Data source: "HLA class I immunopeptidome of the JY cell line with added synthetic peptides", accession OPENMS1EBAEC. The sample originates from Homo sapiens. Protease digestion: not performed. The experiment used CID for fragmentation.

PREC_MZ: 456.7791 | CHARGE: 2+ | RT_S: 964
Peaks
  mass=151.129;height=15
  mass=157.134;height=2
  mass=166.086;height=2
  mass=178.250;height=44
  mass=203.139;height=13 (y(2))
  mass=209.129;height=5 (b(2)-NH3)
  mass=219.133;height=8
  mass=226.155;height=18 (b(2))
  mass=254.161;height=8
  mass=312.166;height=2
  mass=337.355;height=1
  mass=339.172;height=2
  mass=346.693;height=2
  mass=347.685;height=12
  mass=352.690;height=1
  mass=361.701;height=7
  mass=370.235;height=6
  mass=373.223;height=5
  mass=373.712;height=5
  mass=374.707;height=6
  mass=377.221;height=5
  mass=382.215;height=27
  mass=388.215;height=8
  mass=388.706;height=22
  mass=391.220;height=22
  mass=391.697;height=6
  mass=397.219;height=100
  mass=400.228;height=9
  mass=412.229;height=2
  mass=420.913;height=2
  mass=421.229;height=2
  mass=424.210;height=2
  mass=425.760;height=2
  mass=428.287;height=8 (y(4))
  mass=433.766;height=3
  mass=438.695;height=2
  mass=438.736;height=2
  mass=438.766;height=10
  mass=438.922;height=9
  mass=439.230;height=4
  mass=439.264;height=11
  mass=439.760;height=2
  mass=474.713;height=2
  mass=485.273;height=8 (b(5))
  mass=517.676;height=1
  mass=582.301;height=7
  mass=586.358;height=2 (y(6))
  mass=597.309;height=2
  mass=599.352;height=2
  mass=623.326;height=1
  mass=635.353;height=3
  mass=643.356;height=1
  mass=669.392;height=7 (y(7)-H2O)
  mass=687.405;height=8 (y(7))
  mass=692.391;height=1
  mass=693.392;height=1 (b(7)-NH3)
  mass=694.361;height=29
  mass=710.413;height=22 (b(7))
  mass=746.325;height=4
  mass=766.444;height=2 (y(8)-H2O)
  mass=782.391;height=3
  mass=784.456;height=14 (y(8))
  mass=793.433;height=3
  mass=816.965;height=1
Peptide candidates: {"KPTGTPKAL": 0.99}
PTMs: none; Calculated mass: 911.5440 Da; Mass error: -0.4 ppm; Matched intensity: 20%; Cleavages seen: 5 of 8; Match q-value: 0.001; Protein match: Monoglyceride lipase (MGLL, Q99685); Protein positions: 36-44; Taxon: Homo sapiens; Neutral mass: 911.544 Da